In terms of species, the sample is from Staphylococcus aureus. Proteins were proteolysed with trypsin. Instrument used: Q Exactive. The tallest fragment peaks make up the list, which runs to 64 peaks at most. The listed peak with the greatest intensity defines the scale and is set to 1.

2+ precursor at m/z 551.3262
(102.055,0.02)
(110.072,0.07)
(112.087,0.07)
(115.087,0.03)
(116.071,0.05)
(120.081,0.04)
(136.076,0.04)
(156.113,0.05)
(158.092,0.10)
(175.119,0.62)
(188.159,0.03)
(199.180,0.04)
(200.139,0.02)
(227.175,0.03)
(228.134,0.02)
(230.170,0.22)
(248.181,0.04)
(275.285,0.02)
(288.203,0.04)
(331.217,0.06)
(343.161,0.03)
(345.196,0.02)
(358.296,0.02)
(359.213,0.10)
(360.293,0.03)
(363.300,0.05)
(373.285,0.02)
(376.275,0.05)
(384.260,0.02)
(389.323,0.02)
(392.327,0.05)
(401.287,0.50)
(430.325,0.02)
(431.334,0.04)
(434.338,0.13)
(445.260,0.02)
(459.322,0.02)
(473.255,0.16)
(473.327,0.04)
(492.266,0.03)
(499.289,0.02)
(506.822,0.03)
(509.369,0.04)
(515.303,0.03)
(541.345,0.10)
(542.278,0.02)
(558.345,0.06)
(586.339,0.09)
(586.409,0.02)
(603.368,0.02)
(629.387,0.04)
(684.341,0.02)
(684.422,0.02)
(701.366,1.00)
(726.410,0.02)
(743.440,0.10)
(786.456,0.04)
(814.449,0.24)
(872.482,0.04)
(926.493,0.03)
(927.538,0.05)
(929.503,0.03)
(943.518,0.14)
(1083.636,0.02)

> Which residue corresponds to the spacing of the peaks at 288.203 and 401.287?
The two peaks differ by 113.084; this matches leucine or isoleucine (L/I), residue mass 113.084.

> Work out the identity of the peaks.
  102.055 immonium E
  112.087 immonium R-NH3
  158.092 y1-NH3
  175.119 y1
  199.180 internal-IL-CO
  200.139 internal-NI-CO
  227.175 internal-IL
  228.134 internal-NI
  230.170 intact tag
  288.203 y2
  331.217 a1
  343.161 internal-NID
  359.213 b1
  384.260 y3-NH3
  401.287 y3
  445.260 a2
  473.255 b2
  499.289 y4-NH3
  558.345 a3
  586.339 b3
  684.341 b4-NH3
  701.366 b4
  726.410 y6-NH3
  743.440 y6
  786.456 a5
  814.449 b5
  927.538 b6

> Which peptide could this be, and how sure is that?
[TMT6plex]-ENIDILR
How sure: very strong, 99%